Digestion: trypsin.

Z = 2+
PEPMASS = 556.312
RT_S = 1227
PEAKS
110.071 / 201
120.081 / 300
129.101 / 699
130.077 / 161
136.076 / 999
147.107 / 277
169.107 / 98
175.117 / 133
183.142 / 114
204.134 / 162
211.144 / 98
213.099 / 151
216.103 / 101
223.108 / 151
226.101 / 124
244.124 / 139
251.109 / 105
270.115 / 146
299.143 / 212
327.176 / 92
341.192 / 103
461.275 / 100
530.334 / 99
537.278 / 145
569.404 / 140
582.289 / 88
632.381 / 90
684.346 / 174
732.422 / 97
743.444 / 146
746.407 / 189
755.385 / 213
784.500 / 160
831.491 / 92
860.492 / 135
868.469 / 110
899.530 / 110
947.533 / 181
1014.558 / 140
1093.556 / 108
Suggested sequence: PDGVNVINVGK
Est. probability: 85%
Competing matches: something unlisted 15%
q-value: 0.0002
Measured neutral mass: 1110.609 Da
Order not shown by the fragments: G3-V4, N5-V6, I7-V9, G10-K11
Fragment assignments:
| m/z | ion |
|---|---|
| 204.134 | y2 |
| 743.444 | y7 |
| 1014.558 | y10 |
| 899.530 | y9 |
| 530.334 | y5 |
| 582.289 | b6 |